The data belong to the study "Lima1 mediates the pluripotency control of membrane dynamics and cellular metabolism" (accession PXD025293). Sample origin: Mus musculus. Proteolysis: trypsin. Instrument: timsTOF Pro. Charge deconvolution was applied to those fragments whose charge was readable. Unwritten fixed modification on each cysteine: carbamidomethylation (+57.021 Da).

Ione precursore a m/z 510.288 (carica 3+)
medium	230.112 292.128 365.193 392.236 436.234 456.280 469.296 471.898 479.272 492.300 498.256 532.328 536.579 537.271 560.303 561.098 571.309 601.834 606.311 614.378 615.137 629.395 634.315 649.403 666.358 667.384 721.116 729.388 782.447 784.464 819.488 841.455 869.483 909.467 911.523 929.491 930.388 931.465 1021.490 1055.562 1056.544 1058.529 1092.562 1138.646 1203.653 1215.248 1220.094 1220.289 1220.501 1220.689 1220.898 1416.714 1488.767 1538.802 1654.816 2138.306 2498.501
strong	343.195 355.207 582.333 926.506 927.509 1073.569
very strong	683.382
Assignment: TQLIFGSVTNIHAK - very high
Calculated mass: 1527.8409 Da; Intensity explained: 47%; From protein: Anaphase-promoting complex subunit 1 (Anapc1, P53995); Taxon: Mus musculus; Precursor neutral mass: 1527.842 Da
Fragment ions:
ion	m/z
y3	355.21
y5	582.33
y6	683.38
y7	782.45
y8	869.48
y9	926.51
y10	1073.57
b2	230.11
b3	343.20
b4	456.28
y6-NH3	666.36
y9-NH3	909.47
y10-H2O	1055.56
y10-NH3	1056.54
b7-H2O	729.39
int. FGS	292.13
int. NIH	365.19